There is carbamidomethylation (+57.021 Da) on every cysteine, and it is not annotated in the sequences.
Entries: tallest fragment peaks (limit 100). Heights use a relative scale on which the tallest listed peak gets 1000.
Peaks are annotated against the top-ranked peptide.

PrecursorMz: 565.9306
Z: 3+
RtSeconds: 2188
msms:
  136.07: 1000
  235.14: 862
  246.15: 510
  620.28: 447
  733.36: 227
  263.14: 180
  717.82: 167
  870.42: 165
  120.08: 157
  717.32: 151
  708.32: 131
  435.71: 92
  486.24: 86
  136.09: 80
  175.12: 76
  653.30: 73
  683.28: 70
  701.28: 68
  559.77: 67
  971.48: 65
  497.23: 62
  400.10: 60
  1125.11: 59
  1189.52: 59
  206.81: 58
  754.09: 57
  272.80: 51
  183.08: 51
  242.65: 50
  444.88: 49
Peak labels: 120.08 (Imm-F) | 136.07 (Imm-Y) | 175.12 (y1) | 235.14 (a2) | 246.15 (y2) | 263.14 (b2) | 435.71 (y8++) | 486.24 (y9++) | 559.77 (y10++) | 620.28 (y6) | 708.32 (y13-H2O++) | 717.32 (y13++) | 717.82 (y13++ M+1) | 733.36 (y7) | 870.42 (y8)
Candidates, best first:
#1 YVEADFTHIGAMDAR	almost certain
Elemental formula: C74H110N20O24S
Calculated mass: 1694.7723 Da
Error: -1.3 ppm
Matched intensity: 83%
Backbone bonds with an ion: 8 of 14
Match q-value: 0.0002
Neutral mass: 1694.770 Da

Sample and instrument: Proteolysis was carried out with trypsin. Spectra were acquired by HCD fragmentation; the instrument was Orbitrap Exploris 480.